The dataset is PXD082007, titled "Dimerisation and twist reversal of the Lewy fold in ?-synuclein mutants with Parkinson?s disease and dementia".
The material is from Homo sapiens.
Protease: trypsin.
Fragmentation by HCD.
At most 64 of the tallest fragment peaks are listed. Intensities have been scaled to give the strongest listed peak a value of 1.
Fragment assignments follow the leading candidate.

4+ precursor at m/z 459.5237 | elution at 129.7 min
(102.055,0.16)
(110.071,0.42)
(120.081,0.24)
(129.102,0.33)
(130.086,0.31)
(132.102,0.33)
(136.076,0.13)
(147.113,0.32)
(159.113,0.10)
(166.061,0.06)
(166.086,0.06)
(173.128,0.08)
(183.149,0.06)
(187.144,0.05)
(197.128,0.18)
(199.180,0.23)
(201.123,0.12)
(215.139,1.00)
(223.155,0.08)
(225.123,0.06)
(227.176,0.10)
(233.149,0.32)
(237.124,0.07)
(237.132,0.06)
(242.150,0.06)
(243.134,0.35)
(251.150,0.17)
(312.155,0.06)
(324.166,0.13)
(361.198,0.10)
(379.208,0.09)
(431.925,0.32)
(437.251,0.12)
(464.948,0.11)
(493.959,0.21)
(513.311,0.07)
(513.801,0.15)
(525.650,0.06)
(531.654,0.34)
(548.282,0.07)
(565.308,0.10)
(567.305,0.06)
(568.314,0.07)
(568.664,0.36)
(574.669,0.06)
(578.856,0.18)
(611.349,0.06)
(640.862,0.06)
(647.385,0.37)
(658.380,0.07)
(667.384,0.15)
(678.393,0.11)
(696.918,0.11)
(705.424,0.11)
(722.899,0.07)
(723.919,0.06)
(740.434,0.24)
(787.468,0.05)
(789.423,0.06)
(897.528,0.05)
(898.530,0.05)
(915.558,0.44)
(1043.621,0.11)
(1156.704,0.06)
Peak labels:
ion	m/z
a2	215.139
y8	915.558
immonium H	110.071
y11++	647.385
b2	243.134
y14+++	531.654
y1-H2O	129.102
y1	147.113
y11+++	431.925
y1-NH3	130.086
y13++	740.434
y13+++	493.959
y10++	578.856
int(HL)	251.150
immonium E	102.055
y9-NH3++	513.801
int(SVH)	324.166
int(LSVH)	437.251
int(LS)	201.123
y6	705.424
y12+++	464.948
y12++	696.918
y9	1043.621
int(HLQ)	379.208
int(LS-CO)	173.128
int(HL-CO)	223.155
y9-H2O++	513.311
b2-H2O	225.123
y10	1156.704
y15+++	574.669
int(LQ)	242.150
int(VH)	237.132
y8-NH3	898.530
Possible sequences:
1) LELSVHLQPITRSTLK 99%
Error: -1.1 ppm | Matched intensity: 66% | Backbone bonds with an ion: 10 of 15 | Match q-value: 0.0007 | Protein's organism: Homo sapiens | Residues whose order the peaks leave open: P9-I10, T11-L15